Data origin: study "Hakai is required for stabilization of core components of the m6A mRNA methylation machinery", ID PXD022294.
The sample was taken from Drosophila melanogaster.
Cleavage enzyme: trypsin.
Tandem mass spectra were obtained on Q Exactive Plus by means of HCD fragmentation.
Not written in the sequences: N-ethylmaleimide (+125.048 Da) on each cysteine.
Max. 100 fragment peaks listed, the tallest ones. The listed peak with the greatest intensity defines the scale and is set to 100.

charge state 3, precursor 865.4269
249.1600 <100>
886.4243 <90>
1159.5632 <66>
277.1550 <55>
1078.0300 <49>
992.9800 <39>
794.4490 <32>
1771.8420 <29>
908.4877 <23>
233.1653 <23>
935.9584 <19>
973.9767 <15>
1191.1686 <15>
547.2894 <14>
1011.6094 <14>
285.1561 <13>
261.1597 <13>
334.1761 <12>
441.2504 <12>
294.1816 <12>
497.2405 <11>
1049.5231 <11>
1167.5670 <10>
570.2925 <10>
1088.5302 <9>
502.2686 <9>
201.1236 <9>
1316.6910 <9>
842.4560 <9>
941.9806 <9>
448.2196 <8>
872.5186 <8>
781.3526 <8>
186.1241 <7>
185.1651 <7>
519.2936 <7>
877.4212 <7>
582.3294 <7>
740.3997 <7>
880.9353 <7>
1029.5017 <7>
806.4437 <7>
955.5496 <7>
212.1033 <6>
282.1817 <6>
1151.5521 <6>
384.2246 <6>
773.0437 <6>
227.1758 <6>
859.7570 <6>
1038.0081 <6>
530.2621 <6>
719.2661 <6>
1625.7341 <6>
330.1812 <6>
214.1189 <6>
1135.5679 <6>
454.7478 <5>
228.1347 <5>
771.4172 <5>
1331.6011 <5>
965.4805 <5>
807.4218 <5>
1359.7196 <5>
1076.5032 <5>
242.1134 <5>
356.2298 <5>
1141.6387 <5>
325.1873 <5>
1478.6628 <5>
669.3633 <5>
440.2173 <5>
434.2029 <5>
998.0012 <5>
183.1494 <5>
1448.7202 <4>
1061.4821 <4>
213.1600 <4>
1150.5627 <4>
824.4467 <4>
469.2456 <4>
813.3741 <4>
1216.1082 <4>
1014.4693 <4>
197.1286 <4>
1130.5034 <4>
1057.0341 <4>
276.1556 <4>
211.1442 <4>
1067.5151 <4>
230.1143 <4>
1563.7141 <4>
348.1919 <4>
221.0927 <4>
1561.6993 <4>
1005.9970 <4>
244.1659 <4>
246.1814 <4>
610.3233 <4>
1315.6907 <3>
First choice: IFSATQWM[+15.9949]DQTQSVIAHM[+15.9949]LQVK
P(correct): 0.90
Runners-up: none
PTMs: oxidation on M8 and oxidation on M18
Precursor error: -3.1 ppm
Share of listed intensity explained: 16%
Bond coverage: 12 of 21
Neutral mass: 2593.259 Da
What each peak is: a2 (233.1653), y4++ (244.1659), y2 (246.1814), b2 (261.1597), b3-H2O (330.1812), b3 (348.1919), y3-H2O (356.2298), b5-H2O (502.2686), y9-NH3++ (519.2936), y6 (771.4172), y14++ (807.4218), y7 (842.4560), parent-NH3+++ (859.7570), y15++ (880.9353), y16-CH4SO++ (941.9806), y16++ (973.9767), y17-NH3++ (1029.5017), y17++ (1038.0081), y18++ (1088.5302), y20-CH4SO++ (1135.5679), y10 (1141.6387), y20++ (1167.5670)